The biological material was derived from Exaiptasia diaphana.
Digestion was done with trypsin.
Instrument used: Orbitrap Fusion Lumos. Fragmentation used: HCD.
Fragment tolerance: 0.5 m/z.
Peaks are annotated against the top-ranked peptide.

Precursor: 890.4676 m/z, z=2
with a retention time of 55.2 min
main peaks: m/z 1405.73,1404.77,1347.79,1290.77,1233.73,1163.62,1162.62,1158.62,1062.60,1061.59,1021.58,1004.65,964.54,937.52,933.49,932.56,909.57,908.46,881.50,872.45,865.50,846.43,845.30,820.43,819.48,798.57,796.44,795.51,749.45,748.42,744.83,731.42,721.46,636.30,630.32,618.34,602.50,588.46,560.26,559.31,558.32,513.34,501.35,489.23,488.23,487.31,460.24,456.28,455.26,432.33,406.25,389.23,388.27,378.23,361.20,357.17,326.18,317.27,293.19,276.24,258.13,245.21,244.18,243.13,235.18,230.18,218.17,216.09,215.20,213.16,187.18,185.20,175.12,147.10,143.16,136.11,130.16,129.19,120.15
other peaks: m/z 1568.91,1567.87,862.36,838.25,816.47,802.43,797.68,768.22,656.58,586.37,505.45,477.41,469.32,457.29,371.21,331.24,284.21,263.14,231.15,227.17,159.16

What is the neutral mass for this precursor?
The expression (m/z − 1.00728) × 2 evaluates to 1778.921 Da.

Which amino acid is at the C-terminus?
It is lysine (K).

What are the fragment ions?
y1-H2O: 129.19
Imm-Y: 136.11
y1: 147.10
a2: 185.20
b2: 213.16
y2: 218.17
y3: 317.27
y4-NH3: 371.21
y4: 388.27
y5: 501.35
y6: 588.46
b7: 618.34
y7-NH3: 731.42
y7: 748.42
y8-NH3: 802.43
y8: 819.48
y8 13C: 820.43
p-H2O++: 881.50
y9: 932.56
y9 13C: 933.49
y10: 1061.59
y10 13C: 1062.60
y11: 1162.62
y11 13C: 1163.62
y12: 1233.73
y13: 1290.77
y14: 1347.79
y15: 1404.77
y15 13C: 1405.73
y16: 1567.87
y16 13C: 1568.91

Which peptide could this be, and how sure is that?
IVYGGGATEIAC[Carbamidomethyl]SLAVAK, 99%